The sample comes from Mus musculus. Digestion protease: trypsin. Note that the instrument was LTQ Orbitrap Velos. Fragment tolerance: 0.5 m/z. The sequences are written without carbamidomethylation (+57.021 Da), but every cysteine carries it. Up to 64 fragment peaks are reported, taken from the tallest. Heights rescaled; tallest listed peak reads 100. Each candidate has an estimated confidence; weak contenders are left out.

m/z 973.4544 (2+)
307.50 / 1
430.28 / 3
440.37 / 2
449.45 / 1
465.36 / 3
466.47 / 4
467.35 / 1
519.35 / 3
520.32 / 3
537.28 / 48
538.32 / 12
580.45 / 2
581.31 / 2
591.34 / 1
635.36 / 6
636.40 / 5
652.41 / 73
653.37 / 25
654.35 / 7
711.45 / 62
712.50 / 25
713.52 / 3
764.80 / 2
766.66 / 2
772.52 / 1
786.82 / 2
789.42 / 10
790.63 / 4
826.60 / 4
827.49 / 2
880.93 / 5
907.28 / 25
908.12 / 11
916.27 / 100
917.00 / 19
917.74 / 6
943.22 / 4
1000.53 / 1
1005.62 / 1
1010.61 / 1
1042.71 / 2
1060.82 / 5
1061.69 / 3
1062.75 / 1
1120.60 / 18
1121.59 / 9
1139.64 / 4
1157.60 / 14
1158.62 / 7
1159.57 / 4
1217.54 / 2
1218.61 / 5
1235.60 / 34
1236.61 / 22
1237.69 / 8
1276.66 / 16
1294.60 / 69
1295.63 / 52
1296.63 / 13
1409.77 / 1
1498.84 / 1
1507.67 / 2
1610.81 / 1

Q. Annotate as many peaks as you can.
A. 430.28: y4; 654.35: y6; 711.45: y7; 826.60: y8; 1157.60: y11; 1294.60: y12; 916.27: y17^2+; 537.28: b5; 652.41: b6; 789.42: b7; 1120.60: b10; 1235.60: b11; 1139.64: y11-H2O; 1276.66: y12-H2O; 519.35: b5-H2O; 520.32: b5-NH3; 635.36: b6-NH3; 1217.54: b11-H2O; 1218.61: b11-NH3; 538.32: b5 13C; 653.37: b6 13C; 712.50: y7 13C; 827.49: y8 13C; 1121.59: b10 13C; 1158.62: y11 13C; 1236.61: b11 13C; 1295.63: y12 13C

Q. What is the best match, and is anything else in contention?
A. {"DAPRPDHPPHDGHSPASR": "99%"}

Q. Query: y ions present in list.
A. y4, y6, y7, y8, y11, y12 and y17.

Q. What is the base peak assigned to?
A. Ion: y17^2+. m/z: 916.27. Corresponds to the last 17 residues (APRPDHPPHDGHSPASR), charge 2+.

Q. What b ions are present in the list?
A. b5, b6, b7, b10 and b11.

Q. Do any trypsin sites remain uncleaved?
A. Zero missed sites.